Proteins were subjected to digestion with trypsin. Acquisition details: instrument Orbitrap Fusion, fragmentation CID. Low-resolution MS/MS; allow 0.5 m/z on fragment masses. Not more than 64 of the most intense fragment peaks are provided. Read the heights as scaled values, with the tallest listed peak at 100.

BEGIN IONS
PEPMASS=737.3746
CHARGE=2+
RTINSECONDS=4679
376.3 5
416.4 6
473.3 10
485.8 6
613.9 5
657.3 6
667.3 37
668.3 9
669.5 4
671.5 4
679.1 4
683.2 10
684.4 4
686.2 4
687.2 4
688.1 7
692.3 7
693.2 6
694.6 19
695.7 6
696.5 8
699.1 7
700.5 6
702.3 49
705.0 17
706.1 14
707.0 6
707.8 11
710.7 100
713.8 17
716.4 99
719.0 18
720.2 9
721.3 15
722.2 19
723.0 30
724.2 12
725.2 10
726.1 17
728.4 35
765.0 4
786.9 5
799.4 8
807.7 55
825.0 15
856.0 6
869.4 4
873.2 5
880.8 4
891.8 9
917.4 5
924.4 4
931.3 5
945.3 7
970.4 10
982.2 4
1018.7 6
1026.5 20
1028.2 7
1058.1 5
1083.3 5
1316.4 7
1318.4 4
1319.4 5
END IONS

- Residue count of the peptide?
  Residue count: 10.

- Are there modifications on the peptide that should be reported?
  Yes, it is modified: a TMT 6/10/11-plex tag on the N-terminus.

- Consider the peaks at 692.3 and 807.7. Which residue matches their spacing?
  Peak-to-peak difference 115.4; matches aspartate (D), residue mass 115.0.

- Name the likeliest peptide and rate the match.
    (tmt)-GELYDYISER (prob. 99%)

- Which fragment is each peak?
  416.4,b(2)
473.3,y(7)^2
667.3,y(5)
668.3,y(5)+i
692.3,b(4)
728.4,precursor-18^2
807.7,b(5)
945.3,y(7)
970.4,b(6)

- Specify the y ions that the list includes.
  y5 and y7.

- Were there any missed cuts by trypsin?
  No site was missed.

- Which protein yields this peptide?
  NUAK family SNF1-like kinase 1 (NUAK1, O60285), residues 138 to 147.

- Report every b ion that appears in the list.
  b2, b4, b5 and b6.